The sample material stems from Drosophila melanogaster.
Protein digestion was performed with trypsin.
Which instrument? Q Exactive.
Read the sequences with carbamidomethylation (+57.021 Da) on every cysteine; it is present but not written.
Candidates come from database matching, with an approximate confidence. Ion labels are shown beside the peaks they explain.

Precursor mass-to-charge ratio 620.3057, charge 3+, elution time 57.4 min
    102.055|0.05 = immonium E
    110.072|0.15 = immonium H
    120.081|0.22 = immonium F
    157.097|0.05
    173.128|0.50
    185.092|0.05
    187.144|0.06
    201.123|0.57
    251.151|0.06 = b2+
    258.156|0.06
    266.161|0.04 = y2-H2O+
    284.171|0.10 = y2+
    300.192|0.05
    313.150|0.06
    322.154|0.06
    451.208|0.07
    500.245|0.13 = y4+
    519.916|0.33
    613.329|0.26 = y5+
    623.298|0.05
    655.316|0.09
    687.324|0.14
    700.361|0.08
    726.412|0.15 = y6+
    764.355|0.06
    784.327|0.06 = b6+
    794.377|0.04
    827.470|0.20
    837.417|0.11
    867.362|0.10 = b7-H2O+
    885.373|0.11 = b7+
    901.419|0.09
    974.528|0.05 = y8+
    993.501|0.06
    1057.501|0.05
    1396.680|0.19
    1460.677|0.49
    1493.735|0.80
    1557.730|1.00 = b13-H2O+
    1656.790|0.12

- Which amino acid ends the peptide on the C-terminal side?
  K, that is, lysine.

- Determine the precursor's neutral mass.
  Take the m/z, subtract 1.00728, multiply what remains by 3, and you get 1857.895 Da.

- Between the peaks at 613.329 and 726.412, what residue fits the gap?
  A gap of 113.083 fits leucine or isoleucine (L/I), residue mass 113.084.

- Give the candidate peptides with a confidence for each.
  {"IHEM(ox)QETFTILSEHK": 0.99}

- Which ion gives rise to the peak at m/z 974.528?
  The ion y8+ accounts for m/z 974.528: the last 8 residues (FTILSEHK), charge 1+.